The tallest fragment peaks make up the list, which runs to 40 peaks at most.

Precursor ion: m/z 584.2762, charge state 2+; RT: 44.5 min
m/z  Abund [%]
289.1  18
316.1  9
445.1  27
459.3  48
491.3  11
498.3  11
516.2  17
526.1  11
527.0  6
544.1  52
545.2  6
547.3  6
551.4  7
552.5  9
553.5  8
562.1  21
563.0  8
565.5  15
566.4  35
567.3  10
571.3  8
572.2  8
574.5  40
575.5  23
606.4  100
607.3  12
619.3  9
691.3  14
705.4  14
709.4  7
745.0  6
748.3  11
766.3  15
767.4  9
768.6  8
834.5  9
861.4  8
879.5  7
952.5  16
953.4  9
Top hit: EGM(ox)EVFGINR 99%
Chemical formula: C49H78N14O17S | Error: -1.0 ppm | Backbone bonds with an ion: 7 of 9 | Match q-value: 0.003
Fragment assignments:
y(2): 289.1
b(3)-H2O: 316.1
b(4)-H2O: 445.1
y(4): 459.3
y(8)²⁺: 491.3
y(5): 606.4
y(5)+i: 607.3
b(6)-H2O: 691.3
y(6): 705.4
b(6): 709.4
b(7)-H2O: 748.3
b(7): 766.3
b(7)+i: 767.4
y(7): 834.5
b(8)-H2O: 861.4
b(8): 879.5

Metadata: Protein cleavage by trypsin. Acquisition details: instrument LTQ Orbitrap Velos, fragmentation CID. Fragments were measured at unit resolution, so match them within 0.5 m/z.